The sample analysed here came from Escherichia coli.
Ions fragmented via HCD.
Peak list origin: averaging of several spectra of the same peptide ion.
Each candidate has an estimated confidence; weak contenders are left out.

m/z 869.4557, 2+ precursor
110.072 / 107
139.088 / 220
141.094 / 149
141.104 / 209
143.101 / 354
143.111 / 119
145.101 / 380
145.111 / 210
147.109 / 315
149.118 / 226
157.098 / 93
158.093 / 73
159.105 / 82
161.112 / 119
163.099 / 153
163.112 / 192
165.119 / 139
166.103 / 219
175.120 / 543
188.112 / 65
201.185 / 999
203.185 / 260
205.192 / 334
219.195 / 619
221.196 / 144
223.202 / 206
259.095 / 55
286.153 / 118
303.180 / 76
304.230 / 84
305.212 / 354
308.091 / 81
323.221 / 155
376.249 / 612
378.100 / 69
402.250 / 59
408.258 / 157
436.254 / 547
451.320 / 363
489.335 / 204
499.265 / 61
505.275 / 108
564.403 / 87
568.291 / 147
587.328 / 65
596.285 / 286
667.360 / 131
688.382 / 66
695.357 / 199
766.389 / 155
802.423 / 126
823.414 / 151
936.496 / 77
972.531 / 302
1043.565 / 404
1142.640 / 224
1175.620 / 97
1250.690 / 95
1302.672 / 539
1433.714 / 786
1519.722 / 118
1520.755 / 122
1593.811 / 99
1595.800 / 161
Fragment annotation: {"436.254": "b(1)+", "175.120": "y(1)+", "1302.672": "y(12)+", "1043.565": "y(10)+", "305.212": "intact tag", "972.531": "y(9)+", "596.285": "b(2)+", "1142.640": "y(11)+", "695.357": "b(3)+", "408.258": "a(1)+", "766.389": "b(4)+", "823.414": "b(5)+", "568.291": "a(2)+", "667.360": "a(3)+", "802.423": "y(7)+", "286.153": "y(2)-NH3+", "936.496": "b(6)+", "303.180": "y(2)+", "158.093": "y(1)-NH3+", "688.382": "y(6)+", "587.328": "y(5)+", "499.265": "y(4)-NH3+", "402.250": "y(3)+"}
Best candidate: (+304.21)-MC(+57.02)VAGLNTANVQR [99%]
Modified residues: an iTRAQ 8-plex tag on the N-terminus and carbamidomethylation on C2
Calculated mass: 1736.8969 Da